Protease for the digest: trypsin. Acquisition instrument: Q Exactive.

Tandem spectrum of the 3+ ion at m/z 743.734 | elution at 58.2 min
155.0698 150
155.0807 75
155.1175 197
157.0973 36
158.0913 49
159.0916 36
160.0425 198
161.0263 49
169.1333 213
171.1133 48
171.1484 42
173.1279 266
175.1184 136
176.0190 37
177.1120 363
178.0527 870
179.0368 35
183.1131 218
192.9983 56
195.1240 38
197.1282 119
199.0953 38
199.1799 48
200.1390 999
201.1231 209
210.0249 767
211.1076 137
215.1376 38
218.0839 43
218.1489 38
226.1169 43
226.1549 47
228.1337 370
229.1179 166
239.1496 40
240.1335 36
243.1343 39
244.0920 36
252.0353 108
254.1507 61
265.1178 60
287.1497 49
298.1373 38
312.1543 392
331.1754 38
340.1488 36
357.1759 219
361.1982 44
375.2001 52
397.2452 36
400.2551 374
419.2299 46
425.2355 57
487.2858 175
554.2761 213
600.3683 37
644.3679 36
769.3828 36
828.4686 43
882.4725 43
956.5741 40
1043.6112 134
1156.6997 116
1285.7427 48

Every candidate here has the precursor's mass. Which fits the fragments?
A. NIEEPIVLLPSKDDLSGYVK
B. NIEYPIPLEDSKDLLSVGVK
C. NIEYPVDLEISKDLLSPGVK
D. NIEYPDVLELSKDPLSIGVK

Option C: NIEYPVDLEISKDLLSPGVK.

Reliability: 0.99
Fragment ions:
* 200.1390 = a(2)
* 211.1076 = b(2)-NH3
* 228.1337 = b(2)
* 254.1507 = internal-PGV
* 312.1543 = internal-PVD
* 340.1488 = b(3)-NH3
* 357.1759 = b(3)
* 400.2551 = y(4)
* 425.2355 = internal-PVDL
* 487.2858 = y(5)
* 600.3683 = y(6)
* 828.4686 = y(8)
* 956.5741 = y(9)
* 1043.6112 = y(10)
* 1156.6997 = y(11)
* 1285.7427 = y(12)